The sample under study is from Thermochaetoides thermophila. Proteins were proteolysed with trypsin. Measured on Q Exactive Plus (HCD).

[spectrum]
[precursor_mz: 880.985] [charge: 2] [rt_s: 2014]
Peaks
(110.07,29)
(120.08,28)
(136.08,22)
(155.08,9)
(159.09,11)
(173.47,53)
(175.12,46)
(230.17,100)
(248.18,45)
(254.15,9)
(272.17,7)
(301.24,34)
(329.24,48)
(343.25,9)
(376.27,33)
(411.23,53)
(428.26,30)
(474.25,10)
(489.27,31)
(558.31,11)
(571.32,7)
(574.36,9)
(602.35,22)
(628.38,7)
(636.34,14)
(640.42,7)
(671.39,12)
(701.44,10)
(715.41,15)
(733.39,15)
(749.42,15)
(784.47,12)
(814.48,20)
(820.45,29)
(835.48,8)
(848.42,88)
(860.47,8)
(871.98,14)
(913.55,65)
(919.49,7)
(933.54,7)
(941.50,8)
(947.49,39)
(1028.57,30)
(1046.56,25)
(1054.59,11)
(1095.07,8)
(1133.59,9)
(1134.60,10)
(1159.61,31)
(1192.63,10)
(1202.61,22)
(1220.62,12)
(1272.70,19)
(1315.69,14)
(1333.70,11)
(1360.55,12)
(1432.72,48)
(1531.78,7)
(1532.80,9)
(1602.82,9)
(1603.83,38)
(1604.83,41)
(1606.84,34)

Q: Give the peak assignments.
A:
mz,ion
175.12,y1 +R
428.26,y4 +PGV
628.38,y6 +SL
715.41,y7 +S
814.48,y8 +V
913.55,y9 +V
1028.57,y10 +D
1159.61,y11 +M
1272.70,y12 +L
1432.72,y13 +C(cam)
329.24,b1 +(tmt)-V
489.27,b2 +C(cam)
602.35,b3 +L
733.39,b4 +M
848.42,b5 +D
947.49,b6 +V
1046.56,b7 +V
1133.59,b8 +S
1220.62,b9 +S
1333.70,b10 +L
411.23,y4-NH3
1202.61,b9-H2O
1315.69,b10-H2O
301.24,a1
574.36,a3
919.49,a6
871.98,precursor-H2O²⁺
155.08,int. PG
254.15,int. PGV
230.17,tag ion
1134.60,b8 iso1

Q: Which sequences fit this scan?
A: {"(tmt)-VC(cam)LMDVVSSLPGVR": 0.99}

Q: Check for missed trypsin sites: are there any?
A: None.